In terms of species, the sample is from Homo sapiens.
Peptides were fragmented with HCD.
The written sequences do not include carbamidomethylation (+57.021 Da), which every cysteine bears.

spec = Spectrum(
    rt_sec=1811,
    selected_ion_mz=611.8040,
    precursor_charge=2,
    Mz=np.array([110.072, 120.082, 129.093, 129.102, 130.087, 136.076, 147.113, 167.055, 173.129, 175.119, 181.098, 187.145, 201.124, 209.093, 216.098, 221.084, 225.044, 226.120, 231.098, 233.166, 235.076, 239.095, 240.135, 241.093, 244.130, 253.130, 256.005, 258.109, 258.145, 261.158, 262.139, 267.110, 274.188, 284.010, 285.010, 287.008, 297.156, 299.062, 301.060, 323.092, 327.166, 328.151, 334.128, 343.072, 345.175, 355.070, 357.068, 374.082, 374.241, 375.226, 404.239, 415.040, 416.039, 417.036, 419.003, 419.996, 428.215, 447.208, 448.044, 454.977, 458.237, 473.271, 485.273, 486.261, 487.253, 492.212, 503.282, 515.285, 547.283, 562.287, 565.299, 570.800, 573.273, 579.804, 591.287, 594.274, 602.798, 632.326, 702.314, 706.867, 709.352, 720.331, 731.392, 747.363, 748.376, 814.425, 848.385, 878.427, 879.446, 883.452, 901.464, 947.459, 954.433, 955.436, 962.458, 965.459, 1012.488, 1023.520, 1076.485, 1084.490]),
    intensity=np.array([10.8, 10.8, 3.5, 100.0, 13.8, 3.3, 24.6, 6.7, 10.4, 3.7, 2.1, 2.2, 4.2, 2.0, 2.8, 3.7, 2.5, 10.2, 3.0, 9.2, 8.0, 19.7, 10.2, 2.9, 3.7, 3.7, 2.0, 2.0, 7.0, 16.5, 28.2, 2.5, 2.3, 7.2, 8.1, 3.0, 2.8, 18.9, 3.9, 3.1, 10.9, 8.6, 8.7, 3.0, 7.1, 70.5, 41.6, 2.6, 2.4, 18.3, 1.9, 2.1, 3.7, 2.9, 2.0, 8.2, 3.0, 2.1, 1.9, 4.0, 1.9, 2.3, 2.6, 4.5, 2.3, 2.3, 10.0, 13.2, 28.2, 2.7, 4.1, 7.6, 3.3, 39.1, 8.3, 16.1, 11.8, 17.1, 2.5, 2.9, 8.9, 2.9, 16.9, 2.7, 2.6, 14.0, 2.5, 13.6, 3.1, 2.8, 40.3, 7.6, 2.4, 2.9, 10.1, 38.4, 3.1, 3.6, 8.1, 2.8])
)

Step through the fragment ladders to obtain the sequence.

With m/z 611.8040 and charge 2+, the precursor has a neutral mass of 1221.593 Da.

y ladder, read from the C-terminal end, beginning with water plus a proton (19.018):
y1 147.113: +128.095 = K
y2 262.139: +115.026 = D
y3 375.226: +113.087 = L/I
y4 503.282: +128.056 = Q
y5 632.326: +129.044 = E
y6 731.392: +99.066 = V
y7 878.427: +147.035 = M(+15.99)
y8 965.459: +87.032 = S
What remains between the final y ion and the whole peptide (MH+)? 257.14 = a mass that would fit E + K, or R + T

Series: b; read from: N-terminus; start: a proton (1.007):
b2 258.145: +257.138 = a mass that would fit E + K, or R + T
b3 345.175: +87.030 = S
b4 492.212: +147.037 = M(+15.99)
b5 591.287: +99.075 = V
b6 720.331: +129.044 = E
b7 848.385: +128.054 = Q
b9 1076.485: +228.100 = a mass that would fit D + L/I, or E + V, or M + P, or N + N
End of the b ladder to MH+ - H2O: 128.11 = K

That gives <257.138>SM[Oxidation]VEQLDK; these steps do not settle the rest. I and L are not distinguished.

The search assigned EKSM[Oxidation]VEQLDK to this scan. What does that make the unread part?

EK accounts for the 257.138 gap (calc. 257.138).
Total: 1221.591 Da calculated, 1221.593 Da from the precursor.

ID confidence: near certain
Matched peaks:
y(1)-H2O	129.102
y(1)-NH3	130.087
y(1)	147.113
b(2)-H2O	240.135
y(2)-H2O	244.130
b(2)	258.145
y(2)	262.139
b(3)-H2O	327.166
b(3)-NH3	328.151
b(3)	345.175
y(3)	375.226
b(4)-CH4SO	428.215
y(4)-H2O	485.273
y(4)-NH3	486.261
b(4)	492.212
y(4)	503.282
y(9)-CH4SO^2	515.285
y(9)^2	547.283
b(5)-H2O	573.273
p-CH4SO^2	579.804
b(5)	591.287
p-H2O^2	602.798
y(5)	632.326
b(6)-H2O	702.314
b(6)	720.331
y(6)	731.392
y(7)-CH4SO	814.425
b(7)	848.385
y(7)	878.427
y(8)-CH4SO	901.464
y(8)-H2O	947.459
y(8)	965.459
b(9)-CH4SO	1012.488
b(9)	1076.485